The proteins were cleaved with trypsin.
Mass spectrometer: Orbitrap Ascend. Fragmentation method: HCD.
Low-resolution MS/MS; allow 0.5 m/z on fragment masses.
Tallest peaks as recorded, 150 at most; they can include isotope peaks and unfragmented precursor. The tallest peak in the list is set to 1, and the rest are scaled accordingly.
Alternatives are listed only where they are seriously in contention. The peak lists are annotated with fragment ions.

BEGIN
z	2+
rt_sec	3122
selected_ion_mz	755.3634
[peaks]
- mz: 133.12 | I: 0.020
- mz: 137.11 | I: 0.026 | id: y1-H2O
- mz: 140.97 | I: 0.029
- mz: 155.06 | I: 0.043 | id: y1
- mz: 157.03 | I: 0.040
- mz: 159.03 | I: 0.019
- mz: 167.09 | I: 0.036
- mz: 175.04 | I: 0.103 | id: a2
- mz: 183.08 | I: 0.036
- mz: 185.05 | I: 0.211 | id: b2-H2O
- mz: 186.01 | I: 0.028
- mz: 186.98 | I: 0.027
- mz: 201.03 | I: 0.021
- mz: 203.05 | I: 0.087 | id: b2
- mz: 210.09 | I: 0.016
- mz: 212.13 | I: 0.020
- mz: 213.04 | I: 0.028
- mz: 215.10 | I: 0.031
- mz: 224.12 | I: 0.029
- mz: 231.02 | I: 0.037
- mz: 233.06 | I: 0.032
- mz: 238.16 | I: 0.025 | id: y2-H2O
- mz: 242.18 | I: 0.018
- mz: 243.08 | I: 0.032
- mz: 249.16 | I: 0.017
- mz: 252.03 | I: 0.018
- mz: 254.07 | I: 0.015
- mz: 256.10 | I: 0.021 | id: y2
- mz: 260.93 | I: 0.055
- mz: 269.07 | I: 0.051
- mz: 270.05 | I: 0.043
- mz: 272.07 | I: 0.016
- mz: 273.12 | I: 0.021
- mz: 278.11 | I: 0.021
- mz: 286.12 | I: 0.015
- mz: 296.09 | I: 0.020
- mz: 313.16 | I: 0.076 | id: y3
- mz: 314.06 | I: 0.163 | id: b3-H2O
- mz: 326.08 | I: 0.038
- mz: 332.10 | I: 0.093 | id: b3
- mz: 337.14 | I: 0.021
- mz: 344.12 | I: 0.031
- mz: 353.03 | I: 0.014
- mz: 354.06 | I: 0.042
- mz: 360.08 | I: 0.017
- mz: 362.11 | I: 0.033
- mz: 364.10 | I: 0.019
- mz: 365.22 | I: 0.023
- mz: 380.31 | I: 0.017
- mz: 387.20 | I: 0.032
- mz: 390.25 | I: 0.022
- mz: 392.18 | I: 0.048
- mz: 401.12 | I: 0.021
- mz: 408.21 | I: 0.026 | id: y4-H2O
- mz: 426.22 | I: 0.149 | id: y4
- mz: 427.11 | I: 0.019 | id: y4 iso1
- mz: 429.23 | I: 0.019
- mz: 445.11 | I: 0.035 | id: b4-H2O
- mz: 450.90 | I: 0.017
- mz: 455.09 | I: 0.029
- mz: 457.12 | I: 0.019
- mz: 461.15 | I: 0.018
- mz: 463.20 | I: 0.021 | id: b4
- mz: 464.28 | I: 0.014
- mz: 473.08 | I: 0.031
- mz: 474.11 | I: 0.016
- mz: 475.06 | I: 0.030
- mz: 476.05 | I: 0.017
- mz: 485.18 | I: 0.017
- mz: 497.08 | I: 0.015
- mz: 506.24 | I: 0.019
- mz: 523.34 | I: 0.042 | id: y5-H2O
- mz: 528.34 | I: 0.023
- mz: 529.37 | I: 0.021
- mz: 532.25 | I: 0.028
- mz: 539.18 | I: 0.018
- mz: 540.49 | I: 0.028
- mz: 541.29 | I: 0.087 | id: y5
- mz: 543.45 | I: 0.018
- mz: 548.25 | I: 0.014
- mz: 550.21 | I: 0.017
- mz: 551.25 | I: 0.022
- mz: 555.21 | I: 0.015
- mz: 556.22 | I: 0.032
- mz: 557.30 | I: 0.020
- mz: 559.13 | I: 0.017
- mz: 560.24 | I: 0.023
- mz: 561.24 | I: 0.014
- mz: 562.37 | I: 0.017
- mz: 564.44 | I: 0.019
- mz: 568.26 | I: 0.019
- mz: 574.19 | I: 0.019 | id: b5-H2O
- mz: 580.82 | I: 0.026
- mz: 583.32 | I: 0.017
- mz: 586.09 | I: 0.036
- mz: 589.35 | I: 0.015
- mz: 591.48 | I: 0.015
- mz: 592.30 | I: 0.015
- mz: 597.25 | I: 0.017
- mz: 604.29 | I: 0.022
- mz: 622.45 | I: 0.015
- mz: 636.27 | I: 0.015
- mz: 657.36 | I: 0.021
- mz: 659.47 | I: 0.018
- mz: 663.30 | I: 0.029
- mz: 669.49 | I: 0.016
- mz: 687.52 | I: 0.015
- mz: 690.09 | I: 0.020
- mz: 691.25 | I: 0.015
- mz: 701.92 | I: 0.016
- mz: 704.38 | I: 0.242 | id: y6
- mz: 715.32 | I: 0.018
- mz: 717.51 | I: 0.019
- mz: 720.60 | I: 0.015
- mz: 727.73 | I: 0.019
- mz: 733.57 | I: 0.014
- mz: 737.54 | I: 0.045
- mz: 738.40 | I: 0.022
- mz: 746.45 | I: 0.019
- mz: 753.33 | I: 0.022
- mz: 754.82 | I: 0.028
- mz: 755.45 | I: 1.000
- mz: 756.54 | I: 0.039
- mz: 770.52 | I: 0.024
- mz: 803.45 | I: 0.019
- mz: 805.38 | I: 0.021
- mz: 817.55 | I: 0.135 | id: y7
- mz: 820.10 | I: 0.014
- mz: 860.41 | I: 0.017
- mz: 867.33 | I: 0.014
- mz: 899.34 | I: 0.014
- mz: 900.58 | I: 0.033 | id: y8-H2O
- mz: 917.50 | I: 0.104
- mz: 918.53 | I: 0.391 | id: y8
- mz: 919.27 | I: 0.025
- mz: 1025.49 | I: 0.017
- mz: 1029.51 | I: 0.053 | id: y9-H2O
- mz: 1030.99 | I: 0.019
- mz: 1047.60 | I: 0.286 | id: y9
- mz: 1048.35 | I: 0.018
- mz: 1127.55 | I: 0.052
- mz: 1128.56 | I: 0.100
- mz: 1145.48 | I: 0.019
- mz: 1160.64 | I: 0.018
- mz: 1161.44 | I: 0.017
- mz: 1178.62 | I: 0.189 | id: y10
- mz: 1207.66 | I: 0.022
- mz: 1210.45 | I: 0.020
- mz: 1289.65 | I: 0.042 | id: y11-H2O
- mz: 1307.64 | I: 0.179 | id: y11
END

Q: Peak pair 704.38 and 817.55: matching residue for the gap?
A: The difference is 113.17, which corresponds to leucine or isoleucine (L/I), residue mass 113.08.

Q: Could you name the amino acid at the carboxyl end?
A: K, that is, lysine.

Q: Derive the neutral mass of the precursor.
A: Evaluating 2 × (m/z − 1.00728) gives 1508.712 Da.

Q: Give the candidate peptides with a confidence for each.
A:
- TTEMETIYDLGTK(+8) | very high, 99%

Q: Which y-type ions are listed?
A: y1, y2, y3, y4, y5, y6, y7, y8, y9, y10 and y11.